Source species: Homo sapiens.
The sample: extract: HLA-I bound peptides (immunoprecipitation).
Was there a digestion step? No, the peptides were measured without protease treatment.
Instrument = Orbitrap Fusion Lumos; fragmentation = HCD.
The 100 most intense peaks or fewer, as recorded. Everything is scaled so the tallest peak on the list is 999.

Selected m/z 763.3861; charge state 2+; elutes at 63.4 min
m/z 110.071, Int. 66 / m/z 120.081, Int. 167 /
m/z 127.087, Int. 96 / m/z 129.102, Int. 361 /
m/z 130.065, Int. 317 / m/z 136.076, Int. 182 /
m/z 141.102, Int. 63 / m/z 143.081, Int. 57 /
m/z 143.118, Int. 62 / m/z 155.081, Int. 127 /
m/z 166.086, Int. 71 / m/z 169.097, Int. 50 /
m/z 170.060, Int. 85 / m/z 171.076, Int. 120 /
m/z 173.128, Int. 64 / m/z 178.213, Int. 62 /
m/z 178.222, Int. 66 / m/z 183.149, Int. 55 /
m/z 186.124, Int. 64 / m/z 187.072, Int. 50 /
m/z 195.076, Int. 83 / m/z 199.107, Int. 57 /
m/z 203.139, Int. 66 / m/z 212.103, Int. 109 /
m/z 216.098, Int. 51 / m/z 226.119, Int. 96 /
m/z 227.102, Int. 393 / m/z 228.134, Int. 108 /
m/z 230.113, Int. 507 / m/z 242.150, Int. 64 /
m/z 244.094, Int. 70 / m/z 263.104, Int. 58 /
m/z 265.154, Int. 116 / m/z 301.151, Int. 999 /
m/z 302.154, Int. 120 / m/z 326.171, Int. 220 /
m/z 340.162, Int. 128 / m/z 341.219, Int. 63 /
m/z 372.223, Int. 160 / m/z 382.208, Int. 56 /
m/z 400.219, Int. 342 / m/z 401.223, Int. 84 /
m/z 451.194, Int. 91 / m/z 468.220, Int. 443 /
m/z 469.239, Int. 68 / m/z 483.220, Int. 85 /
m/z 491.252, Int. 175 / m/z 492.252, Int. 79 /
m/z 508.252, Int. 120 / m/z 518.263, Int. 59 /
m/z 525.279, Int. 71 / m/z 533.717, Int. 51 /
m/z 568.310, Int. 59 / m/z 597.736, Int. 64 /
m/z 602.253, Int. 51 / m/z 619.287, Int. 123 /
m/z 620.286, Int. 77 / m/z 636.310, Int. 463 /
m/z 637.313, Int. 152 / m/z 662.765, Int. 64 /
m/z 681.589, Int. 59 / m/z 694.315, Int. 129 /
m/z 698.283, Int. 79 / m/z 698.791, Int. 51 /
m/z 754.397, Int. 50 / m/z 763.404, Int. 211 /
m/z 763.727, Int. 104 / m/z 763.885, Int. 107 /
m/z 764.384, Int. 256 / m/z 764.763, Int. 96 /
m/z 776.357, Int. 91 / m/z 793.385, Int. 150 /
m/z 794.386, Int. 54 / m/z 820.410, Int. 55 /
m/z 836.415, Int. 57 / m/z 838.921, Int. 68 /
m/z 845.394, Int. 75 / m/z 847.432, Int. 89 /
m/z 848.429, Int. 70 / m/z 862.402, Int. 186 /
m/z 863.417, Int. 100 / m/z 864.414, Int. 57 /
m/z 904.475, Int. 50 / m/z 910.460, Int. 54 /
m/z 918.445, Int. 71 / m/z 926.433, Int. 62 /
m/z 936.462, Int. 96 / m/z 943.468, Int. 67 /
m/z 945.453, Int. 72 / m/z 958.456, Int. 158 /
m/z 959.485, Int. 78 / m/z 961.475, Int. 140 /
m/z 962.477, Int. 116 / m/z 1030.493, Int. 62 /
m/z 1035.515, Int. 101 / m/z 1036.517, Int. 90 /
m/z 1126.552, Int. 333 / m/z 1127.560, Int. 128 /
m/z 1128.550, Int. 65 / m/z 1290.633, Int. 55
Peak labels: 301.151 b3 | 230.113 b2 | 636.310 internal PAPNQQ | 468.220 internal PNQQ | 400.219 b4 | 1126.552 y10 | 326.171 internal PEV | 491.252 y4 | 120.081 imm F | 372.223 a4 | 958.456 y8 | 637.313 internal PAPNQQ 13C | 694.315 internal PNQQPE | 340.162 internal PNQ | 1127.560 y10 13C | 302.154 b3 13C | 508.252 internal PAPNQ | 265.154 y2 | 212.103 b2-H2O | 1035.515 b10 | 1036.517 b10 13C | 483.220 internal QQPE | 401.223 b4 13C | 492.252 y4 13C | 166.086 y1 | 568.310 b6 | 382.208 b4-H2O
Suggested sequence: TQAVPAPNQQPEVF (high, 99%)
Chemical formula: C68H104N18O22 | Precursor mass error: +0.3 ppm | Matched intensity: 45% | Cleavages seen: 7 of 13 | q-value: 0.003 | Source protein: Aldehyde dehydrogenase, mitochondrial (ALDH2, P05091) | Location: 22-35